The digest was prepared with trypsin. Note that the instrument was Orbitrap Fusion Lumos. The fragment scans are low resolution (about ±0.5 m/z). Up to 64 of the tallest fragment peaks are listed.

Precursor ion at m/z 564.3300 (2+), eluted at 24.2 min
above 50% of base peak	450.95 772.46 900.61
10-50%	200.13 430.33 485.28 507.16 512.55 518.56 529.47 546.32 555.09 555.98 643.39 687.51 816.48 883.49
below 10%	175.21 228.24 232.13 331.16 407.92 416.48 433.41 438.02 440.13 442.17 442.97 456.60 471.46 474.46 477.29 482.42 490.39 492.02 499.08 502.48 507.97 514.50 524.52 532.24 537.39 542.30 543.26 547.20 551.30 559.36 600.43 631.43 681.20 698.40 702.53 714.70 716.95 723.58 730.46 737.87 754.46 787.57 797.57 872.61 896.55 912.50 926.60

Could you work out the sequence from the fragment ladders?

Precursor (2+) at m/z 564.3300: neutral mass 1126.645 Da.

Starting from water plus a proton (19.018), the y series reads from the C-terminus:
y1 175.21: +156.19 = R
y2 232.13: +56.92 = G
y4 430.33: +198.20 = a gap (could be P + T, or V + V, in either order)
y5 529.47: +99.14 = V
y6 643.39: +113.92 = N
y7 772.46: +129.07 = E
y8 900.61: +128.15 = K/Q
The whole peptide (MH+) lies 227.04 above the last y ion, matching a gap (could be A + R, or K/Q + V, or L/I + N, in either order)

b series, N-terminal end first, starting from the mass of a proton (1.007):
b2 228.24: +227.23 = a gap (could be A + R, or K/Q + V, or L/I + N, in either order)
b4 485.28: +257.04 = a gap (could be A + W, or C(+57.02) + P, or E + K/Q, or R + T, in either order)
b6 698.40: +213.12 = a gap (could be G + R, or N + V, in either order)
b7 797.57: +99.17 = V
b8 896.55: +98.98 = V
Gap from the last b ion to MH+ - H2O: 213.09 = a gap (could be G + R, or N + V, in either order)

Sequence with mass gaps: (227.23 Da)(K/Q)ENVVVGR.

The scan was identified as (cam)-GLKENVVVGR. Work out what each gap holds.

227.23 Da is (cam)-GL, whose residues add up to 227.127.
Its calculated mass is 1126.646 Da, and the precursor gives 1126.645.

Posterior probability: 0.85
Marked peaks:
175.21  y1
200.13  a2
228.24  b2
232.13  y2
430.33  y4
450.95  y8++
485.28  b4
529.47  y5
555.09  precursor-H2O++
643.39  y6
698.40  b6
754.46  y7-H2O
772.46  y7
797.57  b7
883.49  y8-NH3
896.55  b8
900.61  y8